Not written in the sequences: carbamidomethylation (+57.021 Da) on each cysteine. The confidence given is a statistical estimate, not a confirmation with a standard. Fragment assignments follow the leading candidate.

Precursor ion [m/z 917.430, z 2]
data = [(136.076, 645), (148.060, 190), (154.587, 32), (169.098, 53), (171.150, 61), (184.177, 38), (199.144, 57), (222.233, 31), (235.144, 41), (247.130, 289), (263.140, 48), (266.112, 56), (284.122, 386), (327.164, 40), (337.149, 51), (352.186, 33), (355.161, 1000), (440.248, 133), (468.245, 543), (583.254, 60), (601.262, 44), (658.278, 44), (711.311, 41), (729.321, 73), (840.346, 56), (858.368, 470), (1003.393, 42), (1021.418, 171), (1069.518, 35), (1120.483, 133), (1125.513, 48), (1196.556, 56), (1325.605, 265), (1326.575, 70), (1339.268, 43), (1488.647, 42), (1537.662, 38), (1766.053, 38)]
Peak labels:
- 148.060: y1 +E
- 247.130: y2 +V
- 284.122: b3 +DPA
- 355.161: b4 +A
- 468.245: b5 +I
- 1125.513: b11
- 1196.556: b12 +A
- 1325.605: b13 +E
- 1488.647: b14 +Y
- 266.112: b3-H2O
- 337.149: b4-H2O
- 327.164: a4
- 440.248: a5
- 169.098: internal-PA
- 171.150: internal-VV-CO
- 199.144: internal-VV
- 235.144: internal-YV-CO
- 263.140: internal-YV
- 601.262: internal-PWSET
- 658.278: internal-PWSETG
- 136.076: imm. Y
Best hit: DPAAIPWSETGAEYVVE
Confidence in the match: 99%
Modified residues: none
Elemental formula: C83H120N18O29
Calculated monoisotopic mass: 1832.8469 Da
Matched intensity: 74%
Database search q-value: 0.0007
Order not fixed by the main ion series: D1-A3, P6-G11

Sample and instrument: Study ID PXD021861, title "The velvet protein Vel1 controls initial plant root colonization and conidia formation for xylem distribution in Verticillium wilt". Species sampled: Verticillium dahliae JR2. Conditions of this sample: strain: JR2; material: mycelium; medium: potato dextrose medium; time: 72 h growth; extract: GFP-Trap affinity pull-down. enzyme=trypsin. The spectra were recorded on Q Exactive HF. Fragment peaks have been charge-reduced to 1+ wherever their charge could be determined.